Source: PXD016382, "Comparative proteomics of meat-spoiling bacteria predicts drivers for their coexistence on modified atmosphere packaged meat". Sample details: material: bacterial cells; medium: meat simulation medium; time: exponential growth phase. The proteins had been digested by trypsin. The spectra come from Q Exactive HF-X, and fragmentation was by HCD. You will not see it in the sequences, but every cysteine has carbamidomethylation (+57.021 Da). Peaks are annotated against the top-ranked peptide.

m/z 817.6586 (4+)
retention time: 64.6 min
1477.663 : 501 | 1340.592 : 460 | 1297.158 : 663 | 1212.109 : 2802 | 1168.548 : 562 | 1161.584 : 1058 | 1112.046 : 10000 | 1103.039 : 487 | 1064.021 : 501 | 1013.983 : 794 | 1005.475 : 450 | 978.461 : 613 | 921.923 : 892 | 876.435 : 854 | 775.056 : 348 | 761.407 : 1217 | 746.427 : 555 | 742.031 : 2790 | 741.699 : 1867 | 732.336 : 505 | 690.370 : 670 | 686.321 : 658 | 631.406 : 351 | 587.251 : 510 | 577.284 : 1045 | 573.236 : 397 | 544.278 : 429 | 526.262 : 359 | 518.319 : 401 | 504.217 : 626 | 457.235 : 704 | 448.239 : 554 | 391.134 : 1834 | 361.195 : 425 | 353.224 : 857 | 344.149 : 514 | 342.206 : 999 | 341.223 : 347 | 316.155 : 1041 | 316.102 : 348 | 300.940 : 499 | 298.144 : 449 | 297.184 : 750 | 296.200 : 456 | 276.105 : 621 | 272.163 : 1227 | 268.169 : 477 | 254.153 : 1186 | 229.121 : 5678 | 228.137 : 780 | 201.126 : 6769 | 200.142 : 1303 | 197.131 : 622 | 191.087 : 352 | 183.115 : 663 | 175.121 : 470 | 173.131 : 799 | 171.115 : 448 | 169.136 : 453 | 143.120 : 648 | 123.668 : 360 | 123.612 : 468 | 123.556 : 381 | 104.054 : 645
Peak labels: 1112.046: y19++, 201.126: a2+, 229.121: b2+, 1212.109: y21++, 742.031: y19+++ 13C, 741.699: y19+++, 391.134: internal DSMG, 272.163: internal GIT, 761.407: y6+, 254.153: internal GIT-H2O, 1161.584: y20++, 577.284: y4+, 316.155: internal IDS, 342.206: b3+, 921.923: y15++, 876.435: y7+, 1013.983: y17++, 457.235: b4+, 690.370: y5+, 1297.158: y23++, 143.120: internal GI-CO, 104.054: imm. M, 197.131: internal VP, 276.105: internal SMG, 978.461: y16++, 1168.548: y9+, 448.239: y3+, 732.336: b7+, 1477.663: y12+, 1103.039: y19-H2O++, 268.169: internal PVA, 175.121: y1+, 1340.592: y11+, 296.200: internal VPV, 169.136: internal VP-CO, 1005.475: y8+, 298.144: internal IDS-H2O, 171.115: internal GI, 518.319: internal PVALH, 526.262: b5-H2O+
Putative peptide: N[Deamidated]LIDSMGITVPVALHLDHGDYEDALECIR (strong, 95%)
Chemical formula: C141H223N37O48S2; Intensity explained: 80%; Taxon: Carnobacterium maltaromaticum; Measured neutral mass: 3266.605 Da